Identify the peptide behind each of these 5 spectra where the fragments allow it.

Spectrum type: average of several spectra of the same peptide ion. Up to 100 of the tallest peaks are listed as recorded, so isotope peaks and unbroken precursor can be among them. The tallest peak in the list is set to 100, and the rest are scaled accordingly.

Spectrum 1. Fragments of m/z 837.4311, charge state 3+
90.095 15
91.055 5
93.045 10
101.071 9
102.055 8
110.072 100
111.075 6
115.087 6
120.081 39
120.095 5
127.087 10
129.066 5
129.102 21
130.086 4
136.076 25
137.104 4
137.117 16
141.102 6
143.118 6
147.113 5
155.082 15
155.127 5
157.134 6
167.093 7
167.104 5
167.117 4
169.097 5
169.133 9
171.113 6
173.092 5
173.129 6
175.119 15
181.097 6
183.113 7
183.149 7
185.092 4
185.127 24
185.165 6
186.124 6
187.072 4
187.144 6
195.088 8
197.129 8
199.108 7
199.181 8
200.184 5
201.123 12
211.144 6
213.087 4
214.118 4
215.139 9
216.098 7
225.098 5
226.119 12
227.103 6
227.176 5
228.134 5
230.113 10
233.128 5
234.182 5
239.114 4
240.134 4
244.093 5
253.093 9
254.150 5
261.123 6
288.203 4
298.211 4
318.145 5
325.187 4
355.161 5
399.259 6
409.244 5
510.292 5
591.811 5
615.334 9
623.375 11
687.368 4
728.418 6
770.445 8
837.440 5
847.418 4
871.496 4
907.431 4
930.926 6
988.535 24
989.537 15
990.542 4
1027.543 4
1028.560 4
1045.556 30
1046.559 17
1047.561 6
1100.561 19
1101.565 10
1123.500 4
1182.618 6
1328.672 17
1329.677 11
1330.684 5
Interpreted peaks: 102.06 (immonium E), 110.07 (immonium H), 111.08 (immonium H isotope), 120.08 (immonium F), 127.09 (int GP-CO), 136.08 (immonium Y), 155.08 (int GP), 167.09 (int HG-CO), 167.12 (y(1)-H2O), 173.13 (int IS-CO), 183.11 (int IS-H2O), 185.13 (y(1)), 187.14 (int TL-CO), 195.09 (int HG), 197.13 (int TL-H2O), 201.12 (int IS), 215.14 (int TL), 216.10 (int TN), 225.10 (int DH-CO), 233.13 (int PY-CO), 253.09 (int DH), 261.12 (int PY), 298.21 (y(2)), 318.15 (int GPY), 399.26 (y(3)), 409.24 (b(3)), 510.29 (b(4)), 591.81 (y(10) 2+), 615.33 (y(5)), 623.38 (b(5)), 728.42 (y(6)), 770.45 (b(6)), 837.44 (precursor 3+), 871.50 (b(7)), 988.54 (y(8)), 989.54 (y(8) isotope), 990.54 (y(8) 2nd isotope), 1027.54 (y(9)-H2O), 1028.56 (y(9)-H2O isotope), 1045.56 (y(9)), 1046.56 (y(9) isotope), 1047.56 (y(9) 2nd isotope), 1100.56 (b(9)), 1101.57 (b(9) isotope), 1182.62 (y(10)), 1328.67 (b(11)), 1329.68 (b(11) isotope), 1330.68 (b(11) 2nd isotope)
Matches: {"R(+10.01)IETLFTNDLDHGPYISETLR(+10.01)": "almost certain"}
Explained intensity: 63%
Source protein: DNA-directed RNA polymerase subunit beta (rpoB, P0A8V2)
Location: 332-352
Taxon: Escherichia coli

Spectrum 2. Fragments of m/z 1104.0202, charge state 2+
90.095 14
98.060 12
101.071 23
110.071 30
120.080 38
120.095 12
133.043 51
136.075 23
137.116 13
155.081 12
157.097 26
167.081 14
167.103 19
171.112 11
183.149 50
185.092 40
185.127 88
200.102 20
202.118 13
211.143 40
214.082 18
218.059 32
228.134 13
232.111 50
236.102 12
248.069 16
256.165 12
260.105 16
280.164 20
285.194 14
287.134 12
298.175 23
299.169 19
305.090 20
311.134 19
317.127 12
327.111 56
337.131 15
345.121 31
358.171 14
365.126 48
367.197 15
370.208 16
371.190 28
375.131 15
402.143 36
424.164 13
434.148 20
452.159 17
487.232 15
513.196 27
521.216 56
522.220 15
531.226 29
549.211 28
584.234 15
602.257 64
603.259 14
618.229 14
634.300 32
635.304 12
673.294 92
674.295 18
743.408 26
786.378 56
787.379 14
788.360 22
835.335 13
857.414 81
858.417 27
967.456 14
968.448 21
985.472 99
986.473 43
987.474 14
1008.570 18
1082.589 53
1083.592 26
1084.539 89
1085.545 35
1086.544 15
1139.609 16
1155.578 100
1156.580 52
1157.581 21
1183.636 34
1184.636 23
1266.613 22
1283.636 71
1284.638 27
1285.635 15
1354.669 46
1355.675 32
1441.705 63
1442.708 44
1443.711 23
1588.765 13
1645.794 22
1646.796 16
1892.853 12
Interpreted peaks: 101.07 (immonium Q), 120.08 (immonium F), 133.04 (immonium C(cam)), 183.15 (a(2)), 211.14 (b(2)), 618.23 (y(4)-NH3), 1441.71 (y(13)-NH3), 1442.71 (y(13)-NH3 isotope), 1443.71 (y(13)-NH3 2nd isotope)
Matches: {"LPS(+57.02)CGFSAQAVQALAAC(+57.02)GE(+57.02)R(+57.02)": "about even", "(+57.02)-LPS(+57.02)CGFSAQAVQALAAC(+57.02)GER(+57.02)": "less likely"}
The peaks do not settle the modification site.

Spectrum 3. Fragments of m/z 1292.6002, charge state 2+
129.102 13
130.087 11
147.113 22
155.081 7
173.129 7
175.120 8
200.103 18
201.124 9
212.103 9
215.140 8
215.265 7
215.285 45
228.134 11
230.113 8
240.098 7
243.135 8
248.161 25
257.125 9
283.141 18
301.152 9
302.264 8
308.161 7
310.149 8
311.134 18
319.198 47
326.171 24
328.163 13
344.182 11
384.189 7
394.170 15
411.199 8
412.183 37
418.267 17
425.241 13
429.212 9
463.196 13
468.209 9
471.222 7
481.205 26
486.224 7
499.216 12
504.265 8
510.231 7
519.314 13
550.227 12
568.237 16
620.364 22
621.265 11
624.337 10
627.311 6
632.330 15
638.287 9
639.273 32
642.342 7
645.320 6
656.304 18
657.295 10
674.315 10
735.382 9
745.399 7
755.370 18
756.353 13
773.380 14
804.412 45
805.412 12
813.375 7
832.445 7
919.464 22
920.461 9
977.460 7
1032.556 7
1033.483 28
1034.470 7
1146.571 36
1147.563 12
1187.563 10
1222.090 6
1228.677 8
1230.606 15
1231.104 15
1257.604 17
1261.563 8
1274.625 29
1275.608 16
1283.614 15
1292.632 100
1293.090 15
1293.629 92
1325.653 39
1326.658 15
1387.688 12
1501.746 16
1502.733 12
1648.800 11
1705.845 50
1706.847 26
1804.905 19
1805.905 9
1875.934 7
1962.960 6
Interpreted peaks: 129.10 (y(1)-H2O), 130.09 (y(1)-NH3), 147.11 (y(1)), 471.22 (b(4)-H2O), 504.27 (y(4)), 632.33 (y(5)), 745.40 (y(6)), 832.45 (y(7)), 919.46 (y(8)), 920.46 (y(8) isotope), 1032.56 (y(9)), 1034.47 (b(10)), 1283.61 (precursor-H2O 2+)
Matches: {"(+45.99)-ELTVQASTGTNSDSDLSSIQDEIK": "highly likely"}
Explained intensity: 9%

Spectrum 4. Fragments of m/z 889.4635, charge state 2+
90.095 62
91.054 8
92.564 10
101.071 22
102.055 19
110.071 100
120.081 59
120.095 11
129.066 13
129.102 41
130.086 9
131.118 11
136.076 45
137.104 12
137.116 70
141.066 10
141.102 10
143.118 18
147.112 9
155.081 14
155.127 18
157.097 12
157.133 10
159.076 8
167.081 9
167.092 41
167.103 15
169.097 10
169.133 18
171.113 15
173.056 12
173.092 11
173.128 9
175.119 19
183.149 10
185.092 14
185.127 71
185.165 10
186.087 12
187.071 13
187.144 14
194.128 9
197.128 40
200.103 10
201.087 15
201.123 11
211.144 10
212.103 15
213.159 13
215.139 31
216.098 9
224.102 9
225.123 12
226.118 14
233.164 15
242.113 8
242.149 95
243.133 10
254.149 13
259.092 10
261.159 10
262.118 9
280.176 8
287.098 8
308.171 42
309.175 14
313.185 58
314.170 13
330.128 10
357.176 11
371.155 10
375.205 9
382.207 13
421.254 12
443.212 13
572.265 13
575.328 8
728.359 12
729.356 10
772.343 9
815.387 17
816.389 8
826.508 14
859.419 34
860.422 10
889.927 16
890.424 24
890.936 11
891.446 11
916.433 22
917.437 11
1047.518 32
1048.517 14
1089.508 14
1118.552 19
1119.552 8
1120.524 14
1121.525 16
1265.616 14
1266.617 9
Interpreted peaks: 101.07 (immonium Q), 102.06 (immonium E), 120.08 (immonium F), 185.13 (y(1)), 225.12 (b(2)-NH3), 242.15 (b(2)), 313.19 (b(3)), 382.21 (b(4)-H2O), 1047.52 (y(8)), 1048.52 (y(8) isotope), 1118.55 (y(9)), 1119.55 (y(9) isotope), 1265.62 (y(10)), 1266.62 (y(10) isotope)
Matches: {"IQASLFAPNEEEK(+8.01)QR(+10.01)": "almost certain"}
Explained intensity: 24%
Source protein: Anthranilate synthase component 1 (trpE, P00895)
Location: 193-207
Taxon: Escherichia coli

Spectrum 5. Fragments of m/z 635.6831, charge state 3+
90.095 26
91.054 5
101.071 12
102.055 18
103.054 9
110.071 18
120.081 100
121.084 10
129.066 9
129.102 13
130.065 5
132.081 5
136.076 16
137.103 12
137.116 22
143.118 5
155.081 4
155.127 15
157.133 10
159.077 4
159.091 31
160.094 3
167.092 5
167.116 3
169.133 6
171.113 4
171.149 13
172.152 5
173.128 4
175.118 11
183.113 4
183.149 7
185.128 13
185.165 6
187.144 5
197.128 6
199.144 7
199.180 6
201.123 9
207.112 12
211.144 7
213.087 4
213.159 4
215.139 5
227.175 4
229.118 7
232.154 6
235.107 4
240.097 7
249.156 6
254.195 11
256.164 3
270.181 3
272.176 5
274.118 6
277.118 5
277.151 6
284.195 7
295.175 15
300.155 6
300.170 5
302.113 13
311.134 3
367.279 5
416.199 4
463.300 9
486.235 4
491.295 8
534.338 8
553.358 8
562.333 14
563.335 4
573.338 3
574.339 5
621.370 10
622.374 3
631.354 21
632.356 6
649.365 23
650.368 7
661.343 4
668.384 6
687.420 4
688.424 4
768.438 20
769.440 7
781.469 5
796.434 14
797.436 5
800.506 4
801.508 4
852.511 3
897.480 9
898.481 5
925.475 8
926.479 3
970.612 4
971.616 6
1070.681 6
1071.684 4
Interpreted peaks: 101.07 (immonium Q), 102.06 (immonium E), 120.08 (immonium F), 121.08 (immonium F isotope), 137.12 (y(1)-H2O), 155.13 (y(1)), 159.09 (immonium W), 160.09 (immonium W isotope), 254.20 (y(2)), 295.18 (b(2)), 300.16 (int ALD), 367.28 (y(3)), 463.30 (a(4)), 486.24 (int ALDW), 491.30 (b(4)), 534.34 (a(5)), 553.36 (y(4)), 562.33 (b(5)), 563.34 (b(5) isotope), 621.37 (a(6)), 622.37 (a(6) isotope), 631.35 (b(6)-H2O), 632.36 (b(6)-H2O isotope), 649.37 (b(6)), 650.37 (b(6) isotope), 668.38 (y(5)), 768.44 (a(7)), 769.44 (a(7) isotope), 781.47 (y(6)), 796.43 (b(7)), 797.44 (b(7) isotope), 852.51 (y(7)), 897.48 (a(8)), 898.48 (a(8) isotope), 925.48 (b(8)), 926.48 (b(8) isotope)
Matches: {"R(+10.01)QPVASFEQALDWLVK(+8.01)": "almost certain"}
Explained intensity: 52%
Source protein: DNA gyrase subunit B (gyrB, P0AES6)
Location: 713-728
Taxon: Escherichia coli

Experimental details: Organism of origin: Escherichia coli. How were the ions fragmented? By HCD.